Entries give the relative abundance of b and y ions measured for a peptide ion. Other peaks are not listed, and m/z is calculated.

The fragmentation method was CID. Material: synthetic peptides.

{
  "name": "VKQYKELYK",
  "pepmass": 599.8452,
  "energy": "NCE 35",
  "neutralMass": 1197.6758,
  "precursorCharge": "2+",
  "mz": [228.171,310.176,356.229,423.260,445.261,486.263,519.293,526.792,550.311,552.303,647.388,680.398,776.430,843.461,889.514,971.520,1052.578],
  "intensity": [0.22,0.13,0.21,0.15,0.02,0.46,0.07,0.09,0.75,0.19,0.07,0.19,0.09,0.51,0.16,1.00,0.28],
  "ion": ["b2","y2","b3","y3","b7^2","y7^2","b4","b8^2","y8^2","y4","b5","y5","b6","y6","b7","y7","b8"]
}

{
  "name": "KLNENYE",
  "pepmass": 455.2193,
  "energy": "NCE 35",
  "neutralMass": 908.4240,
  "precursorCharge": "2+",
  "mz": [148.060,242.186,243.140,300.161,311.124,356.229,381.693,425.167,485.272,554.209,599.315,668.252,762.378,781.336],
  "intensity": [0.28,0.09,0.02,0.01,0.26,0.15,0.13,0.13,0.14,0.12,0.26,0.13,1.00,0.03],
  "ion": ["y1","b2","b4^2","b5^2","y2","b3","b6^2","y3","b4","y4","b5","y5","b6","y6"]
}

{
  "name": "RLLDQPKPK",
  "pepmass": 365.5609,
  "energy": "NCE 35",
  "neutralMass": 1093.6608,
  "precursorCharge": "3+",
  "mz": [147.113,192.142,235.160,244.166,249.655,270.192,299.190,313.685,356.703,372.261,383.277,413.245,426.259,469.313,474.785,498.303,626.362],
  "intensity": [0.07,0.01,0.18,0.30,0.03,0.15,0.11,0.05,0.22,0.03,0.29,0.02,0.05,0.81,0.21,1.00,0.18],
  "ion": ["y1","b3^2","y4^2","y2","b4^2","b2","y5^2","b5^2","y6^2","y3","b3","y7^2","b7^2","y4","b8^2","b4","b5"]
}

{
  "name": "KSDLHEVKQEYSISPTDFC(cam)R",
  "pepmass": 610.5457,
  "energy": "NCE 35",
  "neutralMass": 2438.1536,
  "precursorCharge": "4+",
  "mz": [331.161,335.150,355.677,398.176,398.875,405.211,441.692,453.230,469.259,482.218,498.234,519.935,533.288,541.750,548.946,577.279,581.304,597.245,623.282,653.322,679.341,687.803,698.293,702.344,703.674,710.347,722.857,742.016,751.833,755.688,771.027,779.399,795.345,809.415,815.880,822.915,865.414,882.377,921.965],
  "intensity": [0.03,0.02,0.01,0.61,0.07,0.01,0.29,0.03,0.01,0.11,0.03,0.31,0.10,0.02,0.37,0.03,0.08,0.18,0.01,0.08,0.05,0.02,0.14,0.02,0.05,0.03,0.21,0.02,0.02,0.03,0.10,0.71,0.48,0.03,0.01,1.00,0.06,0.16,0.01],
  "ion": ["b3","y2","b6^2","y6^2","b10^3","b7^2","y7^2","b11^3","b8^2","y3","y8^2","b13^3","b9^2","y9^2","b14^3","y14^3","b5","y4","y10^2","b17^3","b11^2","y11^2","y5","b18^3","y17^3","b6","b12^2","y18^3","y12^2","b19^3","y19^3","b13^2","y6","b7","y13^2","b14^2","y14^2","y7","b16^2"]
}

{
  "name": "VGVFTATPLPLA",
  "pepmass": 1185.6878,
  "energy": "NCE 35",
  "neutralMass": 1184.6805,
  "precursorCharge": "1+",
  "mz": [413.276,504.282,510.329,575.319,611.376,676.366,682.413,773.419,783.461,886.503,930.529,983.556,1029.598,1086.619,1096.640],
  "intensity": [0.02,0.01,0.45,0.04,0.23,0.16,0.05,0.04,0.07,0.90,0.10,0.13,0.02,0.01,1.00],
  "ion": ["y4","b5","y5","b6","y6","b7","y7","b8","y8","b9","y9","b10","y10","y11","b11"]
}

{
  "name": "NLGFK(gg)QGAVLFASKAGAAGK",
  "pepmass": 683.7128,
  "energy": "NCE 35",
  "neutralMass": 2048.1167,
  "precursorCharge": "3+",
  "mz": [228.134,275.171,285.156,301.685,337.685,346.208,380.719,403.230,432.224,454.253,474.267,510.795,560.330,571.819,595.848,602.362,624.359,645.354,674.362,688.388,689.394,724.388,760.431,802.421,809.457,823.954,852.465,859.442,882.991,887.984,907.500,911.502,923.502,930.479,952.013,968.044,1020.584,1029.548,1142.632,1289.700],
  "intensity": [0.10,0.02,0.06,0.02,0.01,0.01,0.01,0.04,0.03,0.07,0.12,0.05,0.05,0.04,0.06,0.10,0.24,0.05,0.12,0.09,0.08,0.01,0.15,0.05,0.48,0.08,0.02,0.03,0.16,0.03,0.16,1.00,0.03,0.03,0.08,0.05,0.06,0.05,0.02,0.01],
  "ion": ["b2","y3","b3","y7^2","b5^2","y4","y9^2","y5","b4","y10^2","y6","y11^2","y12^2","b10^2","y13^2","y7","y14^2","b11^2","b5","y15^2","y8","b13^2","y9","b6","y16^2","b15^2","b16^2","b7","y17^2","b17^2","y10","y18^2","b18^2","b8","b19^2","y19^2","y11","b9","b10","b11"]
}

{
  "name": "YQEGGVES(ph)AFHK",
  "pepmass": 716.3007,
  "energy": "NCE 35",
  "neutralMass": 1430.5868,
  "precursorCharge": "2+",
  "mz": [284.172,292.129,399.663,421.172,431.240,449.197,478.193,502.277,506.218,535.215,570.740,634.283,643.248,669.276,763.326,798.318,897.387,930.324,954.408,1001.361,1011.430,1140.472,1148.430,1268.531,1285.489],
  "intensity": [0.28,1.00,0.09,0.48,0.35,0.02,0.14,0.28,0.21,0.13,0.42,0.26,0.16,0.82,0.20,0.25,0.13,0.02,0.17,0.01,0.81,0.66,0.04,0.01,0.17],
  "ion": ["y2","b2","y6^2","b3","y3","y7^2","b4","y4","y9^2","b5","y10^2","b6","b11^2","y5","b7","y6","y7","b8","y8","b9","y9","y10","b10","y11","b11"]
}